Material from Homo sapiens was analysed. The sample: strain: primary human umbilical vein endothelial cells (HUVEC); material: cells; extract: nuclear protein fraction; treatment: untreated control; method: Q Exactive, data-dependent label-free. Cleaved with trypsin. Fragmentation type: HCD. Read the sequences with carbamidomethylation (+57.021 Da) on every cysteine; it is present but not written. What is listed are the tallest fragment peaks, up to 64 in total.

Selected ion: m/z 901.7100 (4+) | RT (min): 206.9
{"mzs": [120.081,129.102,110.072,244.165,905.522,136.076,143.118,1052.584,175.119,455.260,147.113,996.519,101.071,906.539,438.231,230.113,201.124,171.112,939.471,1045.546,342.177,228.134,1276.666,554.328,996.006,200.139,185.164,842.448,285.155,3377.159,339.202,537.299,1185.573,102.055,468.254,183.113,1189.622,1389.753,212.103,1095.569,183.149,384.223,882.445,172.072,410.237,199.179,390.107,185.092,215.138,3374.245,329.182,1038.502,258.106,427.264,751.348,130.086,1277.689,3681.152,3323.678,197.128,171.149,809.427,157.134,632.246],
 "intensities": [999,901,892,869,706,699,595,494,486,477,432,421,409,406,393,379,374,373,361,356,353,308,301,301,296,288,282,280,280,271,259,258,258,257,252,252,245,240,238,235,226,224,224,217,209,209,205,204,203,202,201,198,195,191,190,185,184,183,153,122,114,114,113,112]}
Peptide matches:
1. AVGNIVTGTDEQTQVVLNCDVLSHFPNLLSHPK at M+1 | weak
2. AVGNIVTGTDEQTQ[Deamidated]VVLNCDVLSHFPNLLSHPK | very weak
3. AVGNIVTGTDEQ[Deamidated]TQVVLNCDVLSHFPNLLSHPK | very weak
Protein match: Importin subunit alpha-4 (KPNA3, O00505)
Residues: 307-339
Taxon: Homo sapiens
Observed mass: 3602.811 Da (M+1 peak)
Fragment ions for the first candidate: 101.071 is Imm-Q | 102.055 is Imm-E | 110.072 is Imm-H | 120.081 is Imm-F | 129.102 is y_1-H2O | 130.086 is y_1-NH3 | 143.118 is a_2 | 147.113 is y_1 | 171.112 is b_2 | 172.072 is internal GN | 183.113 is internal VT-H2O | 200.139 is a_3 | 201.124 is internal VT | 212.103 is internal PN | 228.134 is b_3 | 230.113 is internal QT | 244.165 is y_2 | 258.106 is internal EQ | 285.155 is internal GNI | 329.182 is internal TQV | 339.202 is y_6-NH3++ | 342.177 is b_4 | 384.223 is internal VGNI | 390.107 is internal NCD | 427.264 is a_5 | 438.231 is b_5-NH3 | 455.260 is b_5 | 468.254 is y_4 | 537.299 is b_6-NH3 | 554.328 is b_6 | 882.445 is y_15++ | 905.522 is y_8 | 939.471 is y_16++ | 996.006 is y_17++ | 1045.546 is y_18++ | 1052.584 is y_9 | 1185.573 is b_12 | 1276.666 is y_11 | 1389.753 is y_12